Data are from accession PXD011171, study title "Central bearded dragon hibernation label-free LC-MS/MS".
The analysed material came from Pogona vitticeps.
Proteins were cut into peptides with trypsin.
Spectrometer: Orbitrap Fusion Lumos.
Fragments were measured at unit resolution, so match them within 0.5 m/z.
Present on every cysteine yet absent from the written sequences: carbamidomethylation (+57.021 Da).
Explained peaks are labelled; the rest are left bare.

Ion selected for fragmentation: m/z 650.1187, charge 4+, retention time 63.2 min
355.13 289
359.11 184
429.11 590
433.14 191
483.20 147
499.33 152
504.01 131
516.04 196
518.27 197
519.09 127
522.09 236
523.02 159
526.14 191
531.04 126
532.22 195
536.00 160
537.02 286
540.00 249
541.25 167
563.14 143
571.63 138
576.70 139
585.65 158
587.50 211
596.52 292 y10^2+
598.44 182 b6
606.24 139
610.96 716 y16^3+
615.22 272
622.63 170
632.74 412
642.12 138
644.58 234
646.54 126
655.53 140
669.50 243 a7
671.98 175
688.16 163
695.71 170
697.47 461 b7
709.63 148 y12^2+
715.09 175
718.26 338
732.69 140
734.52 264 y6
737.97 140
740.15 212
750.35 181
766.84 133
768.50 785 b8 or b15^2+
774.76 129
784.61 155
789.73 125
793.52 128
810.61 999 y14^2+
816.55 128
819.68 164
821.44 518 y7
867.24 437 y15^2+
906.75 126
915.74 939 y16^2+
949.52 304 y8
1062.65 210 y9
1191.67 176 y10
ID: VAAKLDVAPISDIIEIKSPDTFVR
Match confidence: 0.99
Modified residues: none; Monoisotopic mass: 2596.4476 Da; Share of listed intensity explained: 42%; Taxon: Pogona vitticeps